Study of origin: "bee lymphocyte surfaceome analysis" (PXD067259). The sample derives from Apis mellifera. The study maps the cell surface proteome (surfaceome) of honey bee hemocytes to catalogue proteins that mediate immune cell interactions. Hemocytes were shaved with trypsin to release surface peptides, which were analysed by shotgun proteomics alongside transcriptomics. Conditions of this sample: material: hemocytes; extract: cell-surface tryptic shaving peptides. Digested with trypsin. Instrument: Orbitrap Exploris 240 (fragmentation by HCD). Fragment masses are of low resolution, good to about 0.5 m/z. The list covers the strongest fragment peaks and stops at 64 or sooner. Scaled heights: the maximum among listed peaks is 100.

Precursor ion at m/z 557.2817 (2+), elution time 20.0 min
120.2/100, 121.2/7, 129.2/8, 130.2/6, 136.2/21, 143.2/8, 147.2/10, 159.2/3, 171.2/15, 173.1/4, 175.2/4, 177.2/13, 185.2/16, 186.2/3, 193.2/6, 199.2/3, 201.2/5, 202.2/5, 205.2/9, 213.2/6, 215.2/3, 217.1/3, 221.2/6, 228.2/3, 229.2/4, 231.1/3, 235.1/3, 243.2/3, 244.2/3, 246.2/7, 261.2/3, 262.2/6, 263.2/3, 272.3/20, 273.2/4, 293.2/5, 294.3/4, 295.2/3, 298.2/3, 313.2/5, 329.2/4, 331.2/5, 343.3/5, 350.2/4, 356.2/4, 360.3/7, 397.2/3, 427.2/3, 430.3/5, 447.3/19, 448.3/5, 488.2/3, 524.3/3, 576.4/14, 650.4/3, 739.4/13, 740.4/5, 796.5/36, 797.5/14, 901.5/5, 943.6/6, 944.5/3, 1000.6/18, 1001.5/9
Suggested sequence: LGFGYESNVK
Conf.: 99%
Molecular formula: C51H76N12O16 | Precursor mass error: -1.2 ppm | Share of listed intensity explained: 62% | Stretches of unproven order: none
Fragment annotation: 120.2 is imm F, 796.5 is y7, 136.2 is imm Y, 447.3 is y4, 1000.6 is y9, 171.2 is b2, 576.4 is y5, 797.5 is y7 13C, 739.4 is y6, 147.2 is y1, 1001.5 is y9 13C, 129.2 is y1-H2O, 143.2 is a2, 246.2 is y2, 360.3 is y3, 943.6 is y8, 740.4 is y6 13C, 430.3 is y4-NH3, 343.3 is y3-NH3, 448.3 is y4 13C, 229.2 is y2-NH3, 944.5 is y8 13C, 228.2 is y2-H2O